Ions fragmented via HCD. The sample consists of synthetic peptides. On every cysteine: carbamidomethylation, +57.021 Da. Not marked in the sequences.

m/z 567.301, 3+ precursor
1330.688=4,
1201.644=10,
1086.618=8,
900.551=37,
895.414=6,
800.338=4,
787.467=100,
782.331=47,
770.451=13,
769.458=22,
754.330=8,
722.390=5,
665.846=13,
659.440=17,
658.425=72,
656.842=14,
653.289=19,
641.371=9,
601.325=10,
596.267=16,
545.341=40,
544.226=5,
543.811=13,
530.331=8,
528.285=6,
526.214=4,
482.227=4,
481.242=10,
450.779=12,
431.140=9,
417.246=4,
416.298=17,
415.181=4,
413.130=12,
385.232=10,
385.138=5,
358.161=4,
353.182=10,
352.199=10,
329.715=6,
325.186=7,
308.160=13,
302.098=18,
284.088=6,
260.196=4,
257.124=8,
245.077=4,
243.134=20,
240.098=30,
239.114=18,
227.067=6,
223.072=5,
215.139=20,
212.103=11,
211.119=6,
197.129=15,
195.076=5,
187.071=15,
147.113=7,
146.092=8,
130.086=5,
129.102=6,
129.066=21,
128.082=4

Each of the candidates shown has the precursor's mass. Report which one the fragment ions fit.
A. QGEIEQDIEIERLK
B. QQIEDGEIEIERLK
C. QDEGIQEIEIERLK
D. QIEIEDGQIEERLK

Best fit: B
b and y ions with a match: 10 for A, 18 for B, 10 for C and 5 for D.

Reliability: confident, 99%
Identified fragments:
  147.113 y1
  260.196 y2
  416.298 y3
  545.341 y4
  658.425 y5
  329.715 y5^2+
  787.467 y6
  900.551 y7
  450.779 y7^2+
  1086.618 y9
  543.811 y9^2+
  1201.644 y10
  601.325 y10^2+
  1330.688 y11
  665.846 y11^2+
  722.390 y12^2+
  257.124 b2
  800.338 b7
  129.102 y1-18
  130.086 y1-17
  769.458 y6-18
  385.232 y6-18^2+
  656.842 y11-18^2+
  239.114 b2-18
  240.098 b2-17
  352.199 b3-18
  353.182 b3-17
  481.242 b4-18
  482.227 b4-17
  596.267 b5-18
  653.289 b6-18
  782.331 b7-18
  895.414 b8-18
  187.071 int(GE)
  215.139 int(IE-28)
  227.067 int(ED-18)
  243.134 int(IE)
  245.077 int(ED)
  284.088 int(EDG-18)
  302.098 int(EDG)
  358.161 int(IED)
  415.181 int(IEDG)
  431.140 int(EDGE)